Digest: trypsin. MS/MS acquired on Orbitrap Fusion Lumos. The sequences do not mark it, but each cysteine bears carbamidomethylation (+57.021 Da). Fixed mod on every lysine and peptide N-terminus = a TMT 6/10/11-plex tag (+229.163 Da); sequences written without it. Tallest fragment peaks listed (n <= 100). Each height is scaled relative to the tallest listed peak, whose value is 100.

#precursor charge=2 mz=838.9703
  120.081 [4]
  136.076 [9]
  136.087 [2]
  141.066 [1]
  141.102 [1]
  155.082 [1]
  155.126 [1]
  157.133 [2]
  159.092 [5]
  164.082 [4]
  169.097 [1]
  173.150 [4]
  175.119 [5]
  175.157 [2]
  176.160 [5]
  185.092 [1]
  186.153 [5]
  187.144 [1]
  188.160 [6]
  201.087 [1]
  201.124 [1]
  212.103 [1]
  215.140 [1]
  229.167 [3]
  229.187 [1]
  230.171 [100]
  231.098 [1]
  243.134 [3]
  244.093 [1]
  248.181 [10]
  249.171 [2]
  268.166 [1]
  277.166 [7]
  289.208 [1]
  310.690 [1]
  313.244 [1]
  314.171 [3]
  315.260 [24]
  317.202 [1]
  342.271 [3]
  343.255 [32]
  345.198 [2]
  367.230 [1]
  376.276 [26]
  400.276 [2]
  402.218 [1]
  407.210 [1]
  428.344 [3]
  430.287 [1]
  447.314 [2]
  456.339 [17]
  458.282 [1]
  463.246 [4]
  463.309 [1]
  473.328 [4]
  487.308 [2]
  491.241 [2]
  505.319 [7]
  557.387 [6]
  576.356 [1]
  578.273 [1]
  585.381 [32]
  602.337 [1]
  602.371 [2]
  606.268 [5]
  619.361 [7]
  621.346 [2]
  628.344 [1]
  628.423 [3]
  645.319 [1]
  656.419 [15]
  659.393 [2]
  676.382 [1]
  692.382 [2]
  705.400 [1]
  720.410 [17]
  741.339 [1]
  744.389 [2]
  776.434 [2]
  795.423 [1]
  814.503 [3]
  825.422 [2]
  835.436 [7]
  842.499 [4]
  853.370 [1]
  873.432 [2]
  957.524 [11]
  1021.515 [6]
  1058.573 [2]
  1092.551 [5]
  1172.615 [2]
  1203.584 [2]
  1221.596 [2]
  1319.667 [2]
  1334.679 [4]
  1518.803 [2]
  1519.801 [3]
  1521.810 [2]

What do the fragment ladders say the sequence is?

At charge 2+, a precursor m/z of 838.9703 gives a neutral mass of 1675.926 Da.

Reading from the C-terminal end, the y series starts at water plus a proton (19.018):
y1 376.276: +357.258 = K(+229.16)
y2 505.319: +129.043 = E
y3 619.361: +114.042 = N
y4 720.410: +101.049 = T
y5 835.436: +115.026 = D
y6 1021.515: +186.079 = W
y7 1092.551: +71.036 = A
y8 1221.596: +129.045 = E
y9 1334.679: +113.083 = L/I
The gap from the last y ion to the whole peptide (MH+) is 342.25, which corresponds to L/I with the terminal +229.16

b series from the N-terminal end, starting value H+ (1.007):
b1 343.255: +342.248 = L/I with the terminal +229.16
b2 456.339: +113.084 = L/I
b3 585.381: +129.042 = E
b4 656.419: +71.038 = A
b5 842.499: +186.080 = W
b6 957.524: +115.025 = D
b7 1058.573: +101.049 = T
b8 1172.615: +114.042 = N
Gap between the last b ion and the whole peptide (MH+, less water): 486.31 = maybe E + K(+229.16); order not shown

The peptide matched here is ILEAWDTNEK; its mass is calculated as 1675.919 Da. Caveat: nothing in these steps tells L from I.

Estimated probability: 99%
Ions assigned:
- 159.092: imm(W)
- 201.087: internal-EA
- 215.140: internal-LE-CO
- 230.171: cleaved tag
- 243.134: internal-LE
- 244.093: internal-NE
- 314.171: internal-LEA
- 315.260: a1
- 343.255: b1
- 376.276: y1
- 428.344: a2
- 456.339: b2
- 487.308: y2-H2O
- 505.319: y2
- 557.387: a3
- 585.381: b3
- 602.337: y3-NH3
- 619.361: y3
- 628.423: a4
- 656.419: b4
- 720.410: y4
- 814.503: a5
- 835.436: y5
- 842.499: b5
- 957.524: b6
- 1021.515: y6
- 1058.573: b7
- 1092.551: y7
- 1172.615: b8
- 1203.584: y8-H2O
- 1221.596: y8
- 1334.679: y9